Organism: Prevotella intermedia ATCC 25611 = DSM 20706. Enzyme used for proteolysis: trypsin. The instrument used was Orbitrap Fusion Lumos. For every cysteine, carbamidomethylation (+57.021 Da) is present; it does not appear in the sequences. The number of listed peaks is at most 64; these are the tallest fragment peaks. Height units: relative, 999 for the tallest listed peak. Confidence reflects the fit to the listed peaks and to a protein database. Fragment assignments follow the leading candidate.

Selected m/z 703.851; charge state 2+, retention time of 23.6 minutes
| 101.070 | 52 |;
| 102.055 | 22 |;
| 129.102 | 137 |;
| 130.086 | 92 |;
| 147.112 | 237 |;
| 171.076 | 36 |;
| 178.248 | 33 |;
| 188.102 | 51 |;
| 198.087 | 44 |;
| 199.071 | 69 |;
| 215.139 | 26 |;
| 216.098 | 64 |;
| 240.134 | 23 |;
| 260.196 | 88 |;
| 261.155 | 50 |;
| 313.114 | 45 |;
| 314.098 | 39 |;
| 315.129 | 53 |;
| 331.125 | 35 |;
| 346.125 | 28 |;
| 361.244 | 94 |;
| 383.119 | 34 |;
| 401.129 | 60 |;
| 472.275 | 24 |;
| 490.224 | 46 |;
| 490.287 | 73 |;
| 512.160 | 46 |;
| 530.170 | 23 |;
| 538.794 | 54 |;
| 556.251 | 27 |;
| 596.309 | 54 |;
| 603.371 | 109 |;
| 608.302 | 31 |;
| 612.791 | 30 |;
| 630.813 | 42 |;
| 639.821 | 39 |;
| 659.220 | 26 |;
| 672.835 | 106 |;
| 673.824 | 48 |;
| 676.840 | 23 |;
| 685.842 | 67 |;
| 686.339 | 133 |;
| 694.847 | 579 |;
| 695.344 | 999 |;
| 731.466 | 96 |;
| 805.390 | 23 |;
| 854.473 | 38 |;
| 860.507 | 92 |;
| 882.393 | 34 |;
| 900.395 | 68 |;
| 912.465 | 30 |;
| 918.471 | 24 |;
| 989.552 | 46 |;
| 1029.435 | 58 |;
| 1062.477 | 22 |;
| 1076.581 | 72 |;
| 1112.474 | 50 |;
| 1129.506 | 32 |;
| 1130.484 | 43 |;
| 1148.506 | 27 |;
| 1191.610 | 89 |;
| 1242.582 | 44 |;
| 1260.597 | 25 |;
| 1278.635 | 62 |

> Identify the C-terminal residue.
Lysine, i.e. K.

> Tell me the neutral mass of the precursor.
The expression (m/z − 1.00728) × 2 evaluates to 1405.687 Da.

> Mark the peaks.
101.07 → a1
102.06 → imm. E
129.10 → y1-18
130.09 → y1-17
147.11 → y1
188.10 → a2
198.09 → b2-18
199.07 → b2-17
215.14 → int(TI)
216.10 → b2
260.20 → y2
313.11 → b3-18
314.10 → b3-17
331.13 → b3
346.13 → int(SEE)
361.24 → y3
401.13 → b4-17
472.28 → y4-18
490.29 → y4
530.17 → b5-17
538.79 → y9^2
596.31 → y10^2
603.37 → y5
639.82 → y11^2
659.22 → b6-17
694.85 → precursor-18^2
695.34 → precursor-17^2
731.47 → y6
860.51 → y7
900.40 → b8-17
989.55 → y8
1029.44 → b9-17
1076.58 → y9
1129.51 → b10-18
1130.48 → b10-17
1191.61 → y10
1242.58 → b11-18
1260.60 → b11
1278.64 → y11

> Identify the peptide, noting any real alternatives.
QSDSEEKIETIK
Conf.: very strong

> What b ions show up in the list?
b2, b3 and b11.

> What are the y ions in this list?
y1, y2, y3, y4, y5, y6, y7, y8, y9, y10 and y11.